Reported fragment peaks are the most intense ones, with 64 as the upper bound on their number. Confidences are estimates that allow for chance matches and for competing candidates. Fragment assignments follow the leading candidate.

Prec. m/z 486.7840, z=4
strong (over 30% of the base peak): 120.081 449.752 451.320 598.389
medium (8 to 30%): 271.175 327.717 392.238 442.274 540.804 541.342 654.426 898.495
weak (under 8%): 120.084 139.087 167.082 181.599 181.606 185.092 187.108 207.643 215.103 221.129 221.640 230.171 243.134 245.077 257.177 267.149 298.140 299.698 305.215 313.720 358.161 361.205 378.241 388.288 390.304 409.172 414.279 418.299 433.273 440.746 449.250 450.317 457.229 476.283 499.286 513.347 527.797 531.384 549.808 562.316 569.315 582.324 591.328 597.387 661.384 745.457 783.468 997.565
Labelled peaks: 451.32 -> y(1) | 598.39 -> y(2) | 299.70 -> y(2)++ | 745.46 -> y(3) | 442.27 -> b(1) | 221.64 -> b(1)++ | 541.34 -> b(2) | 271.18 -> b(2)++ | 654.43 -> b(3) | 327.72 -> b(3)++ | 783.47 -> b(4) | 392.24 -> b(4)++ | 898.50 -> b(5) | 449.75 -> b(5)++ | 997.57 -> b(6) | 499.29 -> b(6)++ | 549.81 -> b(7)++ | 440.75 -> b(5)-H2O++ | 540.80 -> b(7)-H2O++ | 591.33 -> b(8)-H2O++ | 414.28 -> a(1) | 513.35 -> a(2) | 187.11 -> internal-DV-CO | 215.10 -> internal-DV | 243.13 -> internal-LE | 245.08 -> internal-ED | 358.16 -> internal-LED | 457.23 -> internal-VLED | 120.08 -> F immonium | 305.22 -> whole tag
Candidate: [TMTpro]-HVLEDVTTFFK[TMTpro]
Match confidence: 99%
Modified residues: a TMTpro tag on the N-terminus and a TMTpro tag on K11
Formula: C79[13C]14H144N16[15N]4O24
Theoretical neutral mass: 1943.1013 Da
Precursor error: +2.9 ppm
Organism: Mus musculus
Precursor neutral mass: 1943.107 Da

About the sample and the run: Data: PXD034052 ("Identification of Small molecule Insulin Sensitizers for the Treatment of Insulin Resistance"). The sample is from Mus musculus. Conditions of this sample: multiplex: pooled TMTpro-16plex channels of mixed experimental conditions. The proteins underwent trypsin digestion. How were the spectra acquired? On Orbitrap Eclipse, using HCD.